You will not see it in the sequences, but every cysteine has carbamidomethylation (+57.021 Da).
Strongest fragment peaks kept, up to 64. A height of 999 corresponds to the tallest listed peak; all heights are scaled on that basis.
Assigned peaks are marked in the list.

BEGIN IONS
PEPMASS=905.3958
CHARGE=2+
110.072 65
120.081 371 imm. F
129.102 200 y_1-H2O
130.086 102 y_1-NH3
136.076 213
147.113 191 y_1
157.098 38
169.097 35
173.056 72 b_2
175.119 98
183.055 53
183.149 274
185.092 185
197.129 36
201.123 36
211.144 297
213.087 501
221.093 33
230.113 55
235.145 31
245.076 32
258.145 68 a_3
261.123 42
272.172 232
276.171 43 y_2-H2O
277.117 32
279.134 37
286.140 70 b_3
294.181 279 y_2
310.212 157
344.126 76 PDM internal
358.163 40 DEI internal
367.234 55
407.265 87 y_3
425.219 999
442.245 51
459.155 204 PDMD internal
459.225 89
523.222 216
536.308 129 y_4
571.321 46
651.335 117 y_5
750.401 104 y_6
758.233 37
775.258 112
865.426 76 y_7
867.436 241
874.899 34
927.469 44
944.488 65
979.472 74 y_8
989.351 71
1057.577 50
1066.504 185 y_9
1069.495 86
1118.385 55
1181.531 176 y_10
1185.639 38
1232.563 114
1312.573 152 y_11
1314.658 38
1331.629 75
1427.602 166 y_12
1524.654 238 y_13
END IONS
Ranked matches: {"DGLPDMDSNDVDEIFK": "99%"}
Molecular formula: C76H116N18O31S
Precursor mass error: -0.2 ppm
Residues the ladder does not order: D1-G2

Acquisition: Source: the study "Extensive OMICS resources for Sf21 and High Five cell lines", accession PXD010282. Species listed for the study: Spodoptera frugiperda and Trichoplusia ni. Sample conditions: strain: Sf21; material: cells; extract: tryptic peptides, high pH reversed-phase prefractionated; method: MaxQuant Andromeda peak list, HCD FTMS. Digestion was done with trypsin. Note that fragments of known charge are reported as if singly charged.